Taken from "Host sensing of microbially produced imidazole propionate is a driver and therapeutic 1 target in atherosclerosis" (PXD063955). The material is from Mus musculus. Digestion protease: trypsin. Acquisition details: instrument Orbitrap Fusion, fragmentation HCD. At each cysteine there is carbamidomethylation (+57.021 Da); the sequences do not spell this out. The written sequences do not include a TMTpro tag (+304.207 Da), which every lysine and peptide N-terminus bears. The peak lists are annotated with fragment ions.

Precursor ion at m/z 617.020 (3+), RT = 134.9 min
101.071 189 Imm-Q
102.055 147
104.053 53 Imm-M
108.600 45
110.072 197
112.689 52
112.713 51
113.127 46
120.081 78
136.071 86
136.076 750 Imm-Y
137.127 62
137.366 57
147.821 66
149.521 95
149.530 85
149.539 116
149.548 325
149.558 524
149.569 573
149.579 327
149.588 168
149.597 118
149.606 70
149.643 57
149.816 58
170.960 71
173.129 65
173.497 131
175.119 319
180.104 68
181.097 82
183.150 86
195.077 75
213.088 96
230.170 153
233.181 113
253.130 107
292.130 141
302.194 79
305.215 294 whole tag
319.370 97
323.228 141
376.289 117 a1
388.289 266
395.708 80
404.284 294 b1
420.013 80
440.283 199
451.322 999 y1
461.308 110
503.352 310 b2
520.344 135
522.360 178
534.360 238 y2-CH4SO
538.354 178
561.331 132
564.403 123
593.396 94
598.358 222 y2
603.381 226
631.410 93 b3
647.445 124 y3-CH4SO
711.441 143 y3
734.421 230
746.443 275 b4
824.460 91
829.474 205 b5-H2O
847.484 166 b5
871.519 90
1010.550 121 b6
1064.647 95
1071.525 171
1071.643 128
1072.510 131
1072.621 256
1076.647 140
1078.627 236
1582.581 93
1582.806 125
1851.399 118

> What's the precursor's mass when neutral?
1848.038 Da, i.e. (m/z − 1.00728) × 3.

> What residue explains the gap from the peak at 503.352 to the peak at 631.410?
The spacing of 128.058 matches glutamine (Q), whose residue mass is 128.059.

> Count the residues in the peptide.
A total of 10 residues.

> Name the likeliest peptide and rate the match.
VVQDTYQIM(ox)K
Match confidence: very high, 99%
Lower-ranked matches: none